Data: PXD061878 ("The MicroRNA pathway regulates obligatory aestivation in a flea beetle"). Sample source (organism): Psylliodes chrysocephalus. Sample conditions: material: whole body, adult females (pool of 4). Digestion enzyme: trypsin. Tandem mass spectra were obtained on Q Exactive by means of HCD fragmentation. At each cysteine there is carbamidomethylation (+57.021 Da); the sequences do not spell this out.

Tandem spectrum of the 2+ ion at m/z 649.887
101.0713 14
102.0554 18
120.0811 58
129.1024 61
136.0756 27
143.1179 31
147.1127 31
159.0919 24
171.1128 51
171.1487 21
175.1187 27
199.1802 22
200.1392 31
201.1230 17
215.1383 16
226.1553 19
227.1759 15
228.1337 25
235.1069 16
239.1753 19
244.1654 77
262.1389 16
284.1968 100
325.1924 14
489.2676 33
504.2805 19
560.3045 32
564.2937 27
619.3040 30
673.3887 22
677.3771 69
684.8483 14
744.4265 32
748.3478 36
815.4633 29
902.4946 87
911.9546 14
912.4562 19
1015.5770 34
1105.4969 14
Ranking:
  GLLLSAALAGAVDK (near certain)
PTMs: none
Theoretical neutral mass: 1297.7606 Da
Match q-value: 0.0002
Species: Psylliodes chrysocephalus
Residues whose order the peaks leave open: G1-L2, G10-V12
Ion assignments: y1-H2O 129.10; a2 143.12; y1 147.11; b2 171.11; internal GAV 228.13; y2 262.14; b3 284.20; y5 489.27; y6 560.30; y7 673.39; y8 744.43; y9 815.46; y10 902.49; y11 1015.58